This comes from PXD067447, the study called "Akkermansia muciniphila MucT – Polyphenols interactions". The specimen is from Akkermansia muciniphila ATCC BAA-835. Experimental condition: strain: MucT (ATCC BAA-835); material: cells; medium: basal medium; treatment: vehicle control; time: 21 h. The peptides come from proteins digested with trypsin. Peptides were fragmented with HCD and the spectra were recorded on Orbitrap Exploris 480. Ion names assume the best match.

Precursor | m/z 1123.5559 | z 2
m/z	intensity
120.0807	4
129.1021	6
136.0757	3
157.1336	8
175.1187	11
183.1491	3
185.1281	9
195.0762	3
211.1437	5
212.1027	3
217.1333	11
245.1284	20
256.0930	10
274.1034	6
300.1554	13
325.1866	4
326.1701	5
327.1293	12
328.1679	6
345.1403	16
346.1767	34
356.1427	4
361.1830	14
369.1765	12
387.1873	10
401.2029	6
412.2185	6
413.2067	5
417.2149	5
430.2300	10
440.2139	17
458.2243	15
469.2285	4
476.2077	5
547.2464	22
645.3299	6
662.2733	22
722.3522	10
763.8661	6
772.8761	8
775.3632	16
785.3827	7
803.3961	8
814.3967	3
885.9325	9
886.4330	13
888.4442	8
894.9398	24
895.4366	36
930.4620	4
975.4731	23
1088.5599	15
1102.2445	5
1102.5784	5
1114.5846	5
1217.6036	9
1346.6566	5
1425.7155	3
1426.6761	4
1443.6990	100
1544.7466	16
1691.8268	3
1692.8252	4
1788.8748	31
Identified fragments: 175.12 = y1+ +R; 361.18 = y3+ +AD; 476.21 = y4+ +D; 547.25 = y5+ +A; 662.27 = y6+ +D; 775.36 = y7+ +I; 888.44 = y8+ +L; 975.47 = y9+ +S; 1088.56 = y10+ +L; 1217.60 = y11+ +E; 1346.66 = y12+ +E; 1443.70 = y13+ +P; 722.35 = y13++; 1544.75 = y14+ +T; 772.88 = y14++; 1691.83 = y15+ +F; 1788.87 = y16+ +P; 894.94 = y16++; 930.46 = y17++ +A; 185.13 = b2+ +AL; 300.16 = b3+ +D; 387.19 = b4+ +S; 458.22 = b5+ +A; 803.40 = b8+ +PFT; 1426.68 = y13-NH3+; 763.87 = y14-H2O++; 885.93 = y16-H2O++; 886.43 = y16-NH3++; 369.18 = b4-H2O+; 440.21 = b5-H2O+; 785.38 = b8-H2O+; 157.13 = a2+; 430.23 = a5+; 217.13 = PF-CO internal; 245.13 = PF internal; 256.09 = DSA-H2O internal; 274.10 = DSA internal; 328.17 = PFT-H2O internal; 346.18 = PFT internal; 356.14 = PEE internal; 417.21 = APFT internal; 469.23 = PEEL internal; 120.08 = imm F; 895.44 = y16++ M+1; 1692.83 = y15+ M+1
Suggested sequence: ALDSAPFTPEELSLIDADADR
Confidence in the match: strong, 90%
Not ruled out: none close
Chemical formula: C97H152N24O37; Calculated mass: 2245.0750 Da; Mass error: +9.9 ppm; Intensity explained: 86%; Cleavages seen: 18 of 20; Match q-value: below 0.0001; Protein match: Aldo/keto reductase (Amuc_1527, B2ULG1); Species: Akkermansia muciniphila; Order not shown by the fragments: A1-L2, A19-D20